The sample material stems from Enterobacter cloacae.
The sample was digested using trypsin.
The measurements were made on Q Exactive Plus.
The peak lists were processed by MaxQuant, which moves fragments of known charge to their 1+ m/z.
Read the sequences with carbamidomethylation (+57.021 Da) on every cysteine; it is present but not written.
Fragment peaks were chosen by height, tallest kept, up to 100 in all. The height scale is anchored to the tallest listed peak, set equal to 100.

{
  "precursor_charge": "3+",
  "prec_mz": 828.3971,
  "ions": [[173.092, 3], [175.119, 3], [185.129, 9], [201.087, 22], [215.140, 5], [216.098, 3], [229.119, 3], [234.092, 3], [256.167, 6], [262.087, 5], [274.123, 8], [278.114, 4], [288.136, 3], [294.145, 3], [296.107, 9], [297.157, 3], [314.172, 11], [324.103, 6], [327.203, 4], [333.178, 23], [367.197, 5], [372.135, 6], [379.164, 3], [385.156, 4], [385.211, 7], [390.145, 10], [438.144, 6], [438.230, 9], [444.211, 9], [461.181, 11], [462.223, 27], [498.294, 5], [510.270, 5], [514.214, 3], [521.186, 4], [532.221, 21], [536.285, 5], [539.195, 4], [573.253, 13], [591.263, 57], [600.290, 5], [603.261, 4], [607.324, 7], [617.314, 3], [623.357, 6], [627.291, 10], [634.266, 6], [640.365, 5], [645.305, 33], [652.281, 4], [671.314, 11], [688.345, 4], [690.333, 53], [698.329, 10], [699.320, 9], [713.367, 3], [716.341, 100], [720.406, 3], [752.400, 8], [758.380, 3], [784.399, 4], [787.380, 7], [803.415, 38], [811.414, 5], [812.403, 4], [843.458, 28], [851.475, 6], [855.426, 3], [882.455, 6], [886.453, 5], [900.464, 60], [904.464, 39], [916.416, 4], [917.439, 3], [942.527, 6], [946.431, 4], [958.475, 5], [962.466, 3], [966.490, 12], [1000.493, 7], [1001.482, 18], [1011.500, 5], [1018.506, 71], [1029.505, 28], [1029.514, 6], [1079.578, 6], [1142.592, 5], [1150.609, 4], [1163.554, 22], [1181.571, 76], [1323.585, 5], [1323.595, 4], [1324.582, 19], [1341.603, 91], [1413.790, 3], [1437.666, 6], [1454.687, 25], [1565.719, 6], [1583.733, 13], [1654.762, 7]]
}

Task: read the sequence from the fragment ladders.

For precursor m/z 828.3971 and charge 3+: neutral mass 2482.169 Da.

y ions read from the C-terminal end; the starting point is water plus a proton (19.018):
y? 333.178: +314.160 = maybe K + W; order not shown
y? 462.223: +129.045 = E
y? 591.263: +129.040 = E
y? 690.333: +99.070 = V
y? 803.415: +113.082 = L/I
y? 904.464: +101.049 = T
y? 1018.506: +114.042 = N
y? 1181.571: +163.065 = Y
y? 1341.603: +160.032 = C(+57.02)
y? 1454.687: +113.084 = L/I
y? 1583.733: +129.046 = E
y? 1654.762: +71.029 = A
The gap from the last y ion to the whole peptide (MH+) is 828.41, which corresponds to an unresolved gap

b ladder, starting at 1.007 for a proton, read from the N-terminus:
b2 262.087: +261.080 = maybe C(+57.02) + T, or M(+15.99) + N; order not shown
b3 390.145: +128.058 = Q
b4 461.181: +71.036 = A
b5 532.221: +71.040 = A
b6 645.305: +113.084 = L/I
b7 716.341: +71.036 = A
b9 900.464: +184.123 = maybe A + L/I; order not shown
b10 1029.505: +129.041 = E
b11 1142.592: +113.087 = L/I

The complement of y 1654.762 lies 113.08 from b 716.341: L/I

That gives [261.080 Da]QAALALAELCYNTLVEE[314.160 Da]; these steps do not settle the rest. L stands for leucine or isoleucine, which have the same mass.

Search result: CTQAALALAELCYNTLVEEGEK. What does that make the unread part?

- C[Carbamidomethyl]T: calculated 261.078, observed 261.080
- GEK: calculated 314.159, observed 314.160
The whole peptide comes to 2482.172 Da, against 2482.169 measured.

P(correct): 0.99
Peaks accounted for:
  716.341 b7+
  1341.603 y11+
  1181.571 y10+
  1018.506 y9+
  900.464 b9+
  591.263 y5+
  690.333 y6+
  904.464 y8+
  803.415 y7+
  645.305 b6+
  1029.505 b10+
  462.223 y4+
  1454.687 y12+
  333.178 y3+
  201.087 internal AE
  1163.554 y10-H2O+
  532.221 b5+
  1324.582 y11-NH3+
  1001.482 y9-NH3+
  573.253 y5-H2O+
  1583.733 y13+
  314.172 internal LAE
  461.181 b4+
  698.329 b7-H2O+
  390.145 b3+
  627.291 b6-H2O+
  185.129 internal AL
  296.107 internal CY-CO
  699.320 b7-NH3+
  444.211 y4-H2O+
  274.123 internal LC
  1654.762 y14+
  1000.493 y9-H2O+
  385.211 internal ALAE
  372.135 b3-H2O+
  882.455 b9-H2O+
  256.167 internal AAL
  438.144 internal CYN
  1565.719 y13-H2O+
  324.103 internal CY
  1437.666 y12-NH3+
  215.140 internal TL
  1142.592 b11+
  811.414 b8-H2O+
  1011.500 b10-H2O+
  886.453 y8-H2O+
  262.087 b2+
  1323.585 y11-H2O+
  327.203 internal AALA
  812.403 b8-NH3+
  539.195 internal CYNT
  278.114 internal YN
  688.345 a7+
  229.119 internal VE
  234.092 a2+
  216.098 internal NT
  379.164 internal YNT
  514.214 b5-H2O+
  617.314 a6+
  173.092 internal AE-CO